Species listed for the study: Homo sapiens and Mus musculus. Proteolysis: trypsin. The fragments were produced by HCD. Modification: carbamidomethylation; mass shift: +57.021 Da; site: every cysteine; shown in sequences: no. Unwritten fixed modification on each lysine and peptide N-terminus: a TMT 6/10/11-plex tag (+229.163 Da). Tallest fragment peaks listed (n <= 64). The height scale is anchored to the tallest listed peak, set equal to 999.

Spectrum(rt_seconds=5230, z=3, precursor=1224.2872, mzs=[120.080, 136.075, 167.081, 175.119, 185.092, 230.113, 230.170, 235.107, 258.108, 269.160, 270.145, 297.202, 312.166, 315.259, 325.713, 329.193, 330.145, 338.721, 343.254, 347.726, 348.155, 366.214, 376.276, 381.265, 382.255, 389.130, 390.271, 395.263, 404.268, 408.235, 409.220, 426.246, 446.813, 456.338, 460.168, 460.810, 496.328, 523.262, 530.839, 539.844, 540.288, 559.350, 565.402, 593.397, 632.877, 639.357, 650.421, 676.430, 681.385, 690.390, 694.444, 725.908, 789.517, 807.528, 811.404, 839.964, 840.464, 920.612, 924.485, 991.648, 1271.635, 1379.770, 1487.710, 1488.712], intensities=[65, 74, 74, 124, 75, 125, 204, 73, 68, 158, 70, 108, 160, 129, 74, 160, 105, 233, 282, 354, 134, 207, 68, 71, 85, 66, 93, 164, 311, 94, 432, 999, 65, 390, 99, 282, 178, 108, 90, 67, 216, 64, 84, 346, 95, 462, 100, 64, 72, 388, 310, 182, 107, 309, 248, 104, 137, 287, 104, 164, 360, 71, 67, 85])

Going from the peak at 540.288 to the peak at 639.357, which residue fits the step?
The distance between the peaks is 99.069, which fits the residue mass of valine (V), 99.068.

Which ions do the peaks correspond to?
120.080 = Imm-F, 136.075 = Imm-Y, 167.081 = PS-H2O internal, 175.119 = y1, 185.092 = PS internal, 230.113 = TQ internal, 230.170 = intact tag, 258.108 = QE internal, 297.202 = b3^2, 312.166 = y3-NH3, 315.259 = a1, 329.193 = y3, 330.145 = PSY-H2O internal, 338.721 = b4-H2O^2, 343.254 = b1, 347.726 = b4^2, 348.155 = PSY internal, 389.130 = SGED internal, 395.263 = b5-H2O^2, 404.268 = b5^2, 408.235 = y4-H2O, 409.220 = y4-NH3, 426.246 = y4, 456.338 = b2, 460.810 = b6^2, 496.328 = b7^2, 523.262 = y5-NH3, 530.839 = b8-H2O^2, 539.844 = b8^2, 540.288 = y5, 559.350 = b9-H2O^2, 565.402 = a3, 593.397 = b3, 632.877 = b10^2, 639.357 = y6, 676.430 = b4-H2O, 681.385 = b11-H2O^2, 690.390 = b11^2, 694.444 = b4, 725.908 = b12^2, 789.517 = b5-H2O, 807.528 = b5, 811.404 = y8, 839.964 = b14^2, 840.464 = b14^2 iso1, 920.612 = b6, 924.485 = y9, 991.648 = b7, 1271.635 = y12, 1379.770 = b11, 1487.710 = y14, 1488.712 = y14 iso1

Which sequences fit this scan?
ILHTLLASGEDALDFTQESEPSYIGDVNPPGR (near certain)

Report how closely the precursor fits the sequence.
A theoretical m/z of 1224.2861 puts the error at +0.9 ppm.

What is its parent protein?
Nuclear pore complex protein Nup93 (Nup93, Q8BJ71, Mus musculus), residues 144 to 175.